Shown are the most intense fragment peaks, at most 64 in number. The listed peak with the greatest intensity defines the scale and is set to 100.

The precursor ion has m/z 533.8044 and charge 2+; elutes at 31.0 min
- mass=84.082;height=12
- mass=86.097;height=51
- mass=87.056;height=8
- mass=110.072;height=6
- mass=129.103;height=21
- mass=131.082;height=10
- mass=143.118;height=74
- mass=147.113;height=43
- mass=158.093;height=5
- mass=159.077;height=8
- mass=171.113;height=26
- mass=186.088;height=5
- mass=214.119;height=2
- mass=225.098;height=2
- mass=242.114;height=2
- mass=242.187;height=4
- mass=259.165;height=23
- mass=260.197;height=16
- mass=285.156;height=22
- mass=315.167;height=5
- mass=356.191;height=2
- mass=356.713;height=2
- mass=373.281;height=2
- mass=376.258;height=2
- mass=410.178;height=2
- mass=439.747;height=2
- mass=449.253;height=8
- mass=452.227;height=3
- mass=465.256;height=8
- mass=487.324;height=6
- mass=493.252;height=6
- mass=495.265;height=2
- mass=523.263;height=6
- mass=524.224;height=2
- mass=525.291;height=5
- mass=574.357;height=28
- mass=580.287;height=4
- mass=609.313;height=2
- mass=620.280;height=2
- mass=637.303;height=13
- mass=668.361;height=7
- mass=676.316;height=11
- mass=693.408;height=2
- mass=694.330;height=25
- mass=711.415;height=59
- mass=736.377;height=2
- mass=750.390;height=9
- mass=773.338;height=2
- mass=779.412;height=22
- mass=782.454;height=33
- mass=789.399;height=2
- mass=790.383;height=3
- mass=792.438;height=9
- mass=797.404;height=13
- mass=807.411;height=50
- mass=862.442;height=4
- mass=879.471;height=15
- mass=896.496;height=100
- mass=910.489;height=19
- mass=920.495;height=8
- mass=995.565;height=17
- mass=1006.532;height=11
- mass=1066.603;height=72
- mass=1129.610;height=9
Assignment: AVNAHSNILK [0.99]
Error: +1.1 ppm
Matched intensity: 82%
Bonds covered: 9 of 9
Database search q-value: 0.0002
Source protein: MICOS complex subunit MIC60 (IMMT, Q16891)
Residues: 248-257
Taxon: Homo sapiens
Measured neutral mass: 1065.594 Da
Order not fixed by the main ion series: none
Interpreted peaks: 84.082 = imm(K-17) | 86.097 = imm(L/I) | 87.056 = imm(N) | 110.072 = imm(H) | 129.103 = y1-18 | 143.118 = a2 | 147.113 = y1 | 158.093 = int(NA-28) | 171.113 = b2 | 186.088 = int(NA) | 214.119 = int(VN) | 225.098 = int(HS) | 242.187 = y2-18 | 260.197 = y2 | 285.156 = b3 | 315.167 = int(SNI) | 356.191 = b4 | 373.281 = y3 | 410.178 = int(NAHS) | 439.747 = y8-18^2 | 452.227 = int(HSNI) | 465.256 = a5 | 487.324 = y4 | 493.252 = b5 | 525.291 = p-17^2 | 574.357 = y5 | 580.287 = b6 | 676.316 = b7-18 | 693.408 = y6-18 | 694.330 = b7 | 711.415 = y6 | 779.412 = a8 | 782.454 = y7 | 789.399 = b8-18 | 790.383 = b8-17 | 807.411 = b8 | 879.471 = y8-17 | 896.496 = y8 | 920.495 = b9 | 995.565 = y9 | 1066.603 = p

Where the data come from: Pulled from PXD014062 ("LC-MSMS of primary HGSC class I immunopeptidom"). Sample source (organism): Homo sapiens. The sample: material: ovarian tumor tissue; clinical group: high-grade serous ovarian carcinoma; extract: MHC class I immunoprecipitated peptides (W6/32). No protease digestion was performed before the peptides were measured. These spectra were measured on Q Exactive HF.